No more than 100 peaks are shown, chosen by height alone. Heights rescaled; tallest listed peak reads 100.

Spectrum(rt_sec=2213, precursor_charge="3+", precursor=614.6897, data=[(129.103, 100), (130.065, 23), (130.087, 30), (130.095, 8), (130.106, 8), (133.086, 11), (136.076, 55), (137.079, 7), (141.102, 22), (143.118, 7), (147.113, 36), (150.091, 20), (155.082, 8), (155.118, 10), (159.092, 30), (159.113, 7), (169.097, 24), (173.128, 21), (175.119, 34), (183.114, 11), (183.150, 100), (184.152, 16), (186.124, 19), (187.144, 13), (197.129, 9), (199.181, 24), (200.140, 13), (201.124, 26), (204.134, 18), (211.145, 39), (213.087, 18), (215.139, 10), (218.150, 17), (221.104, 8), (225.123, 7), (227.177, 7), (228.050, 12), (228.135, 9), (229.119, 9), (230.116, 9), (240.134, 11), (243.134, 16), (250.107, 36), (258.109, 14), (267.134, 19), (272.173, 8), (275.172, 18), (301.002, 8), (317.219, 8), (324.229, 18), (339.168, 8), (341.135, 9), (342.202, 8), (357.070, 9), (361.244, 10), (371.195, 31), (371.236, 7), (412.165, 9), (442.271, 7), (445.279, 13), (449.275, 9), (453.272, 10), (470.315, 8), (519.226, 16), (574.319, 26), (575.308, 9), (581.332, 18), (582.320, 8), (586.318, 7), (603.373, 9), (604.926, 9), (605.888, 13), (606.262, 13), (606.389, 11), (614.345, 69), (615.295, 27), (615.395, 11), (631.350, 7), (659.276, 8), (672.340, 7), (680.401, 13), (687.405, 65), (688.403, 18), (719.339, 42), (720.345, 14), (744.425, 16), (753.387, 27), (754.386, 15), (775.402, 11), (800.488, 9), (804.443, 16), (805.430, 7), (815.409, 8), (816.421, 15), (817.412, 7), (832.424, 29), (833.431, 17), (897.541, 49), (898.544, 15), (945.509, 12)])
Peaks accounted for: 147.113 is y1 +K, 218.150 is y2 +A, 317.219 is y3 +V, 159.113 is y3++, 445.279 is y4 +Q, 574.319 is y5 +E, 687.405 is y6 +L, 800.488 is y7 +I, 897.541 is y8 +P, 449.275 is y8++, 719.339 is b6, 832.424 is b7 +L, 945.509 is b8 +L, 129.103 is y1-H2O, 130.087 is y1-NH3, 200.140 is y2-H2O, 201.124 is y2-NH3, 240.134 is b2-H2O, 804.443 is b14-NH3++, 143.118 is a1, 324.229 is int LLP, 342.202 is int DLL, 371.195 is int LEQ, 453.272 is int PILE, 581.332 is int PILEQ, 680.401 is int PILEQV, 688.403 is y6 isotope, 720.345 is b6 isotope, 833.431 is b7 isotope, 898.544 is y8 isotope
Top hit: [Carbamidomethyl]-ISSMKDLLPILEQVAK
Match confidence: less likely, 35%
Competing matches: ISSMK[Carbamidomethyl]DLLPILEQVAK [less likely, 25%]; ISSMKD[Carbamidomethyl]LLPILEQVAK [less likely, 10%]
Same sequence; the site is what is uncertain.

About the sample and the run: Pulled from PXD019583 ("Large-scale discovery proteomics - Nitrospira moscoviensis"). The sample analysed here came from Nitrospira moscoviensis. Recorded for this sample: strain: M-1; genome: NZ_CP011801.1; material: cells; medium: NOB mineral salts medium with nitrite; setting: membrane bioreactor, steady state; extract: membrane protein fraction (DDM solubilised). For digestion, trypsin was used. The measurements were made on Q Exactive.